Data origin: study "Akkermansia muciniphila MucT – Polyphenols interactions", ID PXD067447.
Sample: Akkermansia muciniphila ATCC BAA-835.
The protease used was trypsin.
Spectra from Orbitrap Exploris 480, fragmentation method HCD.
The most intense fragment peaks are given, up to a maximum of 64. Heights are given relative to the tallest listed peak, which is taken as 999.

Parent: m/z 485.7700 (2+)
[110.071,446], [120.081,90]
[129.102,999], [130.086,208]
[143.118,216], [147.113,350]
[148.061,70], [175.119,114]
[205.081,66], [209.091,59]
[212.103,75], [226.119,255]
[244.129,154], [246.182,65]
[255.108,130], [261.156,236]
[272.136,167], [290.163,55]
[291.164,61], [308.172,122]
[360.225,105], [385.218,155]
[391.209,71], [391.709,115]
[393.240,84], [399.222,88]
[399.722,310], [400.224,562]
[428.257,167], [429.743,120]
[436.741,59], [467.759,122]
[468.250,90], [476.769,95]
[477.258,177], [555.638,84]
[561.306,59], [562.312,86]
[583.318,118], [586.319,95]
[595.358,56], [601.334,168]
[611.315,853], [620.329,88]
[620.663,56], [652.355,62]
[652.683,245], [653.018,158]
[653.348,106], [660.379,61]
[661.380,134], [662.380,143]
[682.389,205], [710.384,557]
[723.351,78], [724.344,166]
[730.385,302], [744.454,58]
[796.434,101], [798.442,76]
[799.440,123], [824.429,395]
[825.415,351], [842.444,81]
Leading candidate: DRIPEVNK
Match probability: 99%
Other contenders: none close
Molecular formula: C41H71N13O14 | Theoretical neutral mass: 969.5243 Da | Matched intensity: 47% | Protein: Thioredoxin family protein (Amuc_0852, B2UQF0) | Location: 37-44 | Observed mass: 969.525 Da | Stretches of unproven order: P4-E5
Peak annotations: 129.102 is y1-18 | 611.315 is b5 | 710.384 is b6 | 824.429 is b7 | 147.113 is y1 | 261.156 is y2 | 130.086 is y1-17 | 682.389 is a6 | 477.258 is prec-17^2+ | 428.257 is y7^2+ | 272.136 is b2 | 385.218 is b3 | 244.129 is y2-17 | 255.108 is b2-17 | 583.318 is a5 | 360.225 is y3 | 796.434 is a7 | 476.769 is prec-18^2+ | 586.319 is y5